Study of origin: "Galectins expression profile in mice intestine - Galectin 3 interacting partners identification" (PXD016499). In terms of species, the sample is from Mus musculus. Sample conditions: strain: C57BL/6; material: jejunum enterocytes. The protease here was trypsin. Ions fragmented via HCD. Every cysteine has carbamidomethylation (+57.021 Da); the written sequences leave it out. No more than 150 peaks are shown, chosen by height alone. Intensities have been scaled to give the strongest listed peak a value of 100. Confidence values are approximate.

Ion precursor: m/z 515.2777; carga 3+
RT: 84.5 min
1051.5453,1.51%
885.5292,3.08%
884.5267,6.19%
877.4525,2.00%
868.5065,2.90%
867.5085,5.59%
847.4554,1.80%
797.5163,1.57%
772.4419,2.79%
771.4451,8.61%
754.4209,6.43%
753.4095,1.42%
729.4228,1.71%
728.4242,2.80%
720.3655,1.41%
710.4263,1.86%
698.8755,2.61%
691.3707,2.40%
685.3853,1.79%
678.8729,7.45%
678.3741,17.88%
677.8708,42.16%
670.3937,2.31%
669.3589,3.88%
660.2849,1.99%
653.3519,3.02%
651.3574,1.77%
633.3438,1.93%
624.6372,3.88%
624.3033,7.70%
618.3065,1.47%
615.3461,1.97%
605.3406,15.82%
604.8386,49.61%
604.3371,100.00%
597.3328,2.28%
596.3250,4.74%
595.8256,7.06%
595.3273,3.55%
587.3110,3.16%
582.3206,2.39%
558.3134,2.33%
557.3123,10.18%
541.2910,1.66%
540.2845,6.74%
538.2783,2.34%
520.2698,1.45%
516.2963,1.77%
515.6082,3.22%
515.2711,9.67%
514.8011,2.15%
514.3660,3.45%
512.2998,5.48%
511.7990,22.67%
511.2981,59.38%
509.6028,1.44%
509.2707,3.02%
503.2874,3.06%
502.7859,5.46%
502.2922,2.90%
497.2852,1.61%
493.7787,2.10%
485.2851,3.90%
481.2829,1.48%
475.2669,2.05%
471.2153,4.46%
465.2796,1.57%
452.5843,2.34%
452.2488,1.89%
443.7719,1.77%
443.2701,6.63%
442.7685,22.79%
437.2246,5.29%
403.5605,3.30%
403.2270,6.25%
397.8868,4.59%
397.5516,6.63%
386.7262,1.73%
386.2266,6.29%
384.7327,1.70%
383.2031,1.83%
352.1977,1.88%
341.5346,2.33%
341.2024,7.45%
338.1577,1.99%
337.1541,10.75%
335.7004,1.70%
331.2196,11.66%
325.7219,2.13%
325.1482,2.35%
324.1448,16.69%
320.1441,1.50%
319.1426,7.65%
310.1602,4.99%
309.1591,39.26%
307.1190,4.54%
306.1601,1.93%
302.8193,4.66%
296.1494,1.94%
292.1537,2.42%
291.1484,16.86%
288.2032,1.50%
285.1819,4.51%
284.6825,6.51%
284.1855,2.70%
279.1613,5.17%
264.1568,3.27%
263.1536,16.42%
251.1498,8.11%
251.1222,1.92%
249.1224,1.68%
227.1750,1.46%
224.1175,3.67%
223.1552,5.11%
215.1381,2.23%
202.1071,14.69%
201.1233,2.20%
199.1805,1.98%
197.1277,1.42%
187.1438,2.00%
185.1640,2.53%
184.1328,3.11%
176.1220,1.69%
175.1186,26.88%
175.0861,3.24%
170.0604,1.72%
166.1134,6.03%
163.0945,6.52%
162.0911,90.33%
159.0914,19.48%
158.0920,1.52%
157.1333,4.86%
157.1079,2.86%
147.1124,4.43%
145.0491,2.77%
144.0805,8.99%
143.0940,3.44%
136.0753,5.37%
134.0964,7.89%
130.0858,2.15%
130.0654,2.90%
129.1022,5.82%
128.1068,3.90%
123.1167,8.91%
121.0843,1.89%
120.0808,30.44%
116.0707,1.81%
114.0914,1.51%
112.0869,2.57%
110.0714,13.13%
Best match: LTDTIAIREQGNGR
Probability: 90%
Elemental formula: C63H110N22O23
Calculated monoisotopic mass: 1542.8114 Da
Matched intensity: 12%
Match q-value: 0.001
Order taken from the database: L1-T2, D3-T4, I5-A6, E9-Q10, G11-G13
Peak annotations:
175.1186  y1
442.7685  b8^2
202.1071  y4^2
557.3123  y10^2
443.2701  b8^2+i
884.5267  b8
867.5085  b8-NH3
885.5292  b8+i
509.2707  precursor-H2O^3
868.5065  b8-NH3+i
157.1079  y1-H2O
728.4242  b7
112.0869  Imm-R-NH3
215.1381  b2
187.1438  a2
615.3461  b6
710.4263  b7-H2O
443.7719  b8^2+2i
729.4228  b7+i
176.1220  y1+i
158.0920  y1-NH3
509.6028  precursor-H2O^3+i
197.1277  b2-H2O